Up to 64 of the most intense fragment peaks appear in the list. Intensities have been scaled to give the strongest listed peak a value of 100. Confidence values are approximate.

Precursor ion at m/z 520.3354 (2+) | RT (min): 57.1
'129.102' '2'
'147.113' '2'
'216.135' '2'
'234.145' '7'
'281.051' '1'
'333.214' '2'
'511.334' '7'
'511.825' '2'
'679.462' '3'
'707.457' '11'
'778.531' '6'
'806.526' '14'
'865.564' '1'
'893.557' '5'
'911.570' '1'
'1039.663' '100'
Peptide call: RIQLPVVSK (prob. 98%)
Bonds covered: 4 of 8
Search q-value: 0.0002
Source protein: Proliferation marker protein Ki-67 (MKI67, P46013)
Organism: Homo sapiens
Precursor neutral mass: 1038.656 Da
Order taken from the database: R1-L4, P5-V6
Matched peaks:
- 147.113: y1
- 234.145: y2
- 333.214: y3
- 511.334: b4
- 707.457: b6
- 806.526: b7
- 893.557: b8
- 129.102: y1-18
- 216.135: y2-18
- 679.462: a6
- 778.531: a7
- 865.564: a8
- 511.825: precursor-17^2+
- 1039.663: precursor

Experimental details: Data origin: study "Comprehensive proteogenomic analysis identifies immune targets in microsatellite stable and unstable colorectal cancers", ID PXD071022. Biological source: Homo sapiens. The sample: material: primary tumor tissue (colon); clinical group: colorectal adenocarcinoma; extract: HLA class I peptides (W6/32 immunoprecipitation). Measurement was carried out with no protease digestion. The measurements were made on Orbitrap Ascend.